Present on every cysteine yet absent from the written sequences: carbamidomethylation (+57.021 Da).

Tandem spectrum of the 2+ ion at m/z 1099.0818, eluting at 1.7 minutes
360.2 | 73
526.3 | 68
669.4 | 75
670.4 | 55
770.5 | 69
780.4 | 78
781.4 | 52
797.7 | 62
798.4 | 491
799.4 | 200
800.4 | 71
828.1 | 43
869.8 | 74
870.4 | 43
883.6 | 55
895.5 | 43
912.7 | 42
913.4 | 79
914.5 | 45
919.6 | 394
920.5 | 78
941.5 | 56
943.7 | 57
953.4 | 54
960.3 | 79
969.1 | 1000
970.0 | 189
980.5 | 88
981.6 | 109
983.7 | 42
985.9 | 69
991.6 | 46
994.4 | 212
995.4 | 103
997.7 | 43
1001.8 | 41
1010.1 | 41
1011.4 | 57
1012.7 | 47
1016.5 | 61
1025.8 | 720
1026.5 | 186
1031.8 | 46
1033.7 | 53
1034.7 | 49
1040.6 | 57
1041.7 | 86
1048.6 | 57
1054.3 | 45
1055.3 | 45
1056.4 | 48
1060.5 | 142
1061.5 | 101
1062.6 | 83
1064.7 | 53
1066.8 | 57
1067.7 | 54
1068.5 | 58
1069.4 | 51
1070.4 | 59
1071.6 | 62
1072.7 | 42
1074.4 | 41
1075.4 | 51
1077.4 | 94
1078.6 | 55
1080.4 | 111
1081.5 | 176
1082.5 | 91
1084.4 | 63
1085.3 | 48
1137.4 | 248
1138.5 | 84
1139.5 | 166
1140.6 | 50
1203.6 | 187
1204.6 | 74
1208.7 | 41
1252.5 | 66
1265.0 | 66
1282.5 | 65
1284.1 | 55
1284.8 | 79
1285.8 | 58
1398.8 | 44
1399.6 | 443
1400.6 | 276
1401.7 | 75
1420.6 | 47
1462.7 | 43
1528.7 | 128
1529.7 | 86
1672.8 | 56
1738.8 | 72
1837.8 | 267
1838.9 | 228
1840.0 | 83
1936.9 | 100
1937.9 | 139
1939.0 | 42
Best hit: AILVESGQPVE[Methyl]FDEPLVVIE
Reliability: high
Other possibilities: AILVESGQPVEFDE[Methyl]PLVVIE - very low
The fragments leave the site open.
Theoretical neutral mass: 2196.1566 Da | Precursor mass error: -3.4 ppm | Matched intensity: 35% | Bonds covered: 10 of 19 | Precursor neutral mass: 2196.149 Da
Explained peaks under the best match: [(360.2, "y3"), (669.4, "y6"), (913.4, "y8"), (1060.5, "y9"), (1203.6, "y10"), (1399.6, "y12"), (526.3, "b5"), (670.4, "b7"), (994.4, "b10"), (1137.4, "b11"), (1528.7, "b14"), (1738.8, "b16"), (1837.8, "b17"), (1936.9, "b18"), (798.4, "y7 or b8"), (914.5, "y8 isotope"), (995.4, "b10 isotope"), (1061.5, "y9 isotope"), (1138.5, "b11 isotope"), (1204.6, "y10 isotope"), (1400.6, "y12 isotope"), (1529.7, "b14 isotope"), (1838.9, "b17 isotope"), (1937.9, "b18 isotope")]

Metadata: For digestion, trypsin was used. These spectra were measured on LTQ Orbitrap Velos. Fragment m/z values are accurate only to about 0.5.